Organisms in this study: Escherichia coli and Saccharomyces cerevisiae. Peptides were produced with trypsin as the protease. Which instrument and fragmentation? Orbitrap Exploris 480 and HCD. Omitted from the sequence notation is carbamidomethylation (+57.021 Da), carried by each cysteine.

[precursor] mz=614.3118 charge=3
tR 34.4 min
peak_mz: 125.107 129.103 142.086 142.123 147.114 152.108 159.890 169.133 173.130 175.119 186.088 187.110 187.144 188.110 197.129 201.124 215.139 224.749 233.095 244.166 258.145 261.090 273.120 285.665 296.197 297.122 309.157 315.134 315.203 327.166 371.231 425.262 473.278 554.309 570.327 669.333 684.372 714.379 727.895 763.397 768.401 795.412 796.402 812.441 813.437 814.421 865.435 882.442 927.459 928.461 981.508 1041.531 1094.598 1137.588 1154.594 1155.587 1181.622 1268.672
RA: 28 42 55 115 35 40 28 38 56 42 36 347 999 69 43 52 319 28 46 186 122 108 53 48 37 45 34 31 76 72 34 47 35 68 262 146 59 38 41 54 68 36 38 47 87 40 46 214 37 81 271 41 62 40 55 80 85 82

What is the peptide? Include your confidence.
TIMEGQSIVNVDEIHR - confident, 99%

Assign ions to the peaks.
y1 175.119, y3 425.262, y4 554.309, y5 669.333, y6 768.401, y7 882.442, y8 981.508, y9 1094.598, y10 1181.622, b2 215.139, b2-H2O 197.129, b11-H2O 1154.594, b11-NH3 1155.587, a2 187.144, int SI-CO 173.130, int GQ 186.088, int SI 201.124, int ME-CO 233.095, int ME 261.090, int GQS 273.120

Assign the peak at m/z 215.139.
You are looking at b2 at m/z 215.139, which corresponds to the first 2 residues (TI), charge 1+.

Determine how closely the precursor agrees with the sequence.
The deviation from the calculated m/z of 614.3122 is -0.7 ppm.

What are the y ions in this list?
y1, y3, y4, y5, y6, y7, y8, y9 and y10.